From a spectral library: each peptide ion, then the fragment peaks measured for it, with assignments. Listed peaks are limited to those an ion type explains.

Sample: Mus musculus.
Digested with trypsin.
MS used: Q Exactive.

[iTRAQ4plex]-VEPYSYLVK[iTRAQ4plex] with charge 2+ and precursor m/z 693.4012
291.215  999 y1
145.109  525 intact tag
136.076  306 immonium Y
390.283  278 y2
1013.579  248 y7
373.220  165 b2
503.366  146 y3
244.177  130 b1
753.463  112 y5
666.429  94 y4
216.182  86 a1
345.225  76 a2
Estimated probability: 99%

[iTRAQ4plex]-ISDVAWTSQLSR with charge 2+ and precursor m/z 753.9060
460.252  999 b3
1249.617  602 y11
145.108  475 intact tag
948.490  450 y8
1047.558  439 y9
877.453  282 y7
630.358  275 b5
175.119  252 y1
559.321  225 b4
691.373  201 y6
258.193  165 b1
230.198  122 a1
1162.585  120 y10
590.325  115 y5
159.092  91 immonium W
1231.613  71 y11-H2O
531.326  67 a4
216.098  65 SQ internal
158.092  63 y1-NH3
262.151  60 y2
245.124  58 y2-NH3
358.208  57 y3-NH3
373.171  56 SDVA internal
442.242  55 b3-H2O
302.134  54 SDV internal
345.225  48 b2
375.235  46 y3
930.479  41 y8-H2O
101.071  38 immonium Q
317.145  36 TSQ internal
258.124  36 AW internal
Estimated probability: 99%

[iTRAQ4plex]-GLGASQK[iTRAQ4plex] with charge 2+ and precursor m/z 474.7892
291.215  999 y1
145.108  749 intact tag
506.305  741 y3
617.337  265 y5-NH3
634.364  200 y5
443.274  184 b4
402.245  172 y2-NH3
419.273  168 y2
401.264  120 y2-H2O
466.277  119 precursor-NH3^2
616.355  83 y5-H2O
315.217  80 b2
415.278  73 a4
488.295  71 y3-H2O
530.306  70 b5
Estimated probability: 95%

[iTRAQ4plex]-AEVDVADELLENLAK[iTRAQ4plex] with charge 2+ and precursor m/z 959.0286
559.284  999 b4
291.215  641 y1
345.189  544 b2
362.253  315 y2
444.258  233 b3
145.109  221 intact tag
228.134  196 NL internal
475.337  196 y3
200.139  173 NL-CO internal
718.421  158 y5
216.146  136 b1
Estimated probability: 99%

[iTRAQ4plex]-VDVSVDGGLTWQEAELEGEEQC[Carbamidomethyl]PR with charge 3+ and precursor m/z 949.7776
875.367  999 y7
159.092  982 immonium W
873.444  857 b8
759.401  664 b6
359.204  589 b2
1004.409  588 y8
458.272  574 b3
272.172  454 y2
545.305  441 b4
175.119  423 y1
1069.565  420 b10-H2O
1117.494  418 y9
527.295  360 b4-H2O
986.525  354 b9
626.363  342 b5-H2O
145.109  337 intact tag
689.302  316 y5
560.261  314 y4
432.202  310 y3
255.145  296 y2-NH3
258.108  283 QE internal
816.422  216 b7
1087.576  210 b10
1246.535  206 y10
1317.572  198 y11
644.375  191 b5
315.145  182 WQ internal
Estimated probability: 99%